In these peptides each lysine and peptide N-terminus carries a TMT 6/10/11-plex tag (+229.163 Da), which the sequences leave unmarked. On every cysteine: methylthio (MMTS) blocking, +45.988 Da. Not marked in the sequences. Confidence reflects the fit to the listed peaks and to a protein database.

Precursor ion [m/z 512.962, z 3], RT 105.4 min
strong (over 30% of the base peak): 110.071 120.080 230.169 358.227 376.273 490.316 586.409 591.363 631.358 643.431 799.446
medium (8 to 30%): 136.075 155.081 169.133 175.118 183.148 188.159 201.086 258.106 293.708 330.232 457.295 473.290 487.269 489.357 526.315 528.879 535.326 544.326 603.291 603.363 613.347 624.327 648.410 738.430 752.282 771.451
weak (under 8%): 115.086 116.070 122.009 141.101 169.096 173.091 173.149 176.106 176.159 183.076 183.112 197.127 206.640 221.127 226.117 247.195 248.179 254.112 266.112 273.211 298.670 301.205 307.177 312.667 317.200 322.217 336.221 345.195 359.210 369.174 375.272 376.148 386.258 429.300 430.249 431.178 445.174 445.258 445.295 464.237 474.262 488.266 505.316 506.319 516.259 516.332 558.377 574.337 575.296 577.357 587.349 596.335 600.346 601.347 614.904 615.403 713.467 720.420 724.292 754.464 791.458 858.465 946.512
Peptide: QVSSPAFTNK 99%
Bond coverage: 8 of 9; Source protein: Leucine zipper protein 1 (Luzp1, Q9ESV1); Protein positions: 421-430; Protein's organism: Rattus norvegicus; Residues the ladder does not order: P5-A6
Marked peaks: immonium F at 120.080, cleaved tag at 230.169, a1 at 330.232, b1 at 358.227, y1 at 376.273, a2 at 429.300, b2 at 457.295, y2-NH3 at 473.290, y2 at 490.316, a3 at 516.332, b3-H2O at 526.315, b3 at 544.326, y3-NH3 at 574.337, y3 at 591.363, a4 at 603.363, b4-H2O at 613.347, b4 at 631.358, y4-H2O at 720.420, y4 at 738.430, a6 at 771.451, y5-H2O at 791.458, b6 at 799.446, b7 at 946.512

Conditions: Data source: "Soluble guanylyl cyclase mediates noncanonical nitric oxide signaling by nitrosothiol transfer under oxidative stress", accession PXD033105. The study's record names Mus musculus and Rattus norvegicus. Proteins were digested with trypsin. Instrument of acquisition: Q Exactive HF.